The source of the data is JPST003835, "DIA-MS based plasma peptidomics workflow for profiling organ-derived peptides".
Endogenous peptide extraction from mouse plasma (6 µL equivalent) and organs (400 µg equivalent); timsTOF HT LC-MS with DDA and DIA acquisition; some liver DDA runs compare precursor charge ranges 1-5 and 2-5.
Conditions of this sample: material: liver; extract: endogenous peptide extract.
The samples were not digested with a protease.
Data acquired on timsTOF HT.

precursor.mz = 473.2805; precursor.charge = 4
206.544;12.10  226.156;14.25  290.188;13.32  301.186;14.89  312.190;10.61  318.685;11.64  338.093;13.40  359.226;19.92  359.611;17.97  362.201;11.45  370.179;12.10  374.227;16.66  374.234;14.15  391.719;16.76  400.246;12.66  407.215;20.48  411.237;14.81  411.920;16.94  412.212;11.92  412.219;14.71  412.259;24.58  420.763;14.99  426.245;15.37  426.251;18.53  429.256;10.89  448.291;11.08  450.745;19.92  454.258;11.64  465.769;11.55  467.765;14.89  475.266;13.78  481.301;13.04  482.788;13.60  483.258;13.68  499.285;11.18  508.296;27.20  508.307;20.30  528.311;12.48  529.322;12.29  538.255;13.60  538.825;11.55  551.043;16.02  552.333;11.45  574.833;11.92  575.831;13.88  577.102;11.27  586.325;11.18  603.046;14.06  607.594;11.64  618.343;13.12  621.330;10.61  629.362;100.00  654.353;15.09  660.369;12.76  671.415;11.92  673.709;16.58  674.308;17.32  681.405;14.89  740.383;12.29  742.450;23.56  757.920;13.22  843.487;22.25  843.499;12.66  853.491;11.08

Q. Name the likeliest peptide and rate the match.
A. RTLHQSKPVTITVQGPK
Probability: 0.99

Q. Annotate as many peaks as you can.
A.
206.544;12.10 [none]  226.156;14.25 [y2-H2O]  290.188;13.32 [none]  301.186;14.89 [y3]  312.190;10.61 [none]  318.685;11.64 [b5^2]  338.093;13.40 [none]  359.226;19.92 [none]  359.611;17.97 [none]  362.201;11.45 [b6^2]  370.179;12.10 [none]  374.227;16.66 [none]  374.234;14.15 [none]  391.719;16.76 [none]  400.246;12.66 [none]  407.215;20.48 [none]  411.237;14.81 [y4-H2O]  411.920;16.94 [none]  412.212;11.92 [none]  412.219;14.71 [y4-NH3]  412.259;24.58 [int(SKPV)]  420.763;14.99 [none]  426.245;15.37 [b7^2]  426.251;18.53 [none]  429.256;10.89 [none]  448.291;11.08 [none]  450.745;19.92 [none]  454.258;11.64 [none]  465.769;11.55 [b8-H2O^2]  467.765;14.89 [none]  475.266;13.78 [none]  481.301;13.04 [none]  482.788;13.60 [none]  483.258;13.68 [none]  499.285;11.18 [none]  508.296;27.20 [b4]  508.307;20.30 [none]  528.311;12.48 [y5]  529.322;12.29 [none]  538.255;13.60 [none]  538.825;11.55 [none]  551.043;16.02 [none]  552.333;11.45 [none]  574.833;11.92 [b10^2]  575.831;13.88 [none]  577.102;11.27 [none]  586.325;11.18 [none]  603.046;14.06 [none]  607.594;11.64 [none]  618.343;13.12 [b5-H2O]  621.330;10.61 [none]  629.362;100.00 [y6]  654.353;15.09 [none]  660.369;12.76 [none]  671.415;11.92 [none]  673.709;16.58 [none]  674.308;17.32 [none]  681.405;14.89 [none]  740.383;12.29 [none]  742.450;23.56 [y7]  757.920;13.22 [none]  843.487;22.25 [none]  843.499;12.66 [y8]  853.491;11.08 [none]

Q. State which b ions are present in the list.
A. b4, b5, b6, b7 and b10.

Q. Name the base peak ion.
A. Peak m/z 629.362 -> y6: the last 6 residues (TVQGPK), charge 1+.

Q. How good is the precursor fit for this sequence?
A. The mass error is +4.3 ppm, as the calculated m/z is 473.2784.

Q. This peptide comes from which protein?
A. Low affinity immunoglobulin gamma Fc region receptor II (Fcgr2, P08101), residues 188 to 204 (not unique: other genes encoding it, 1).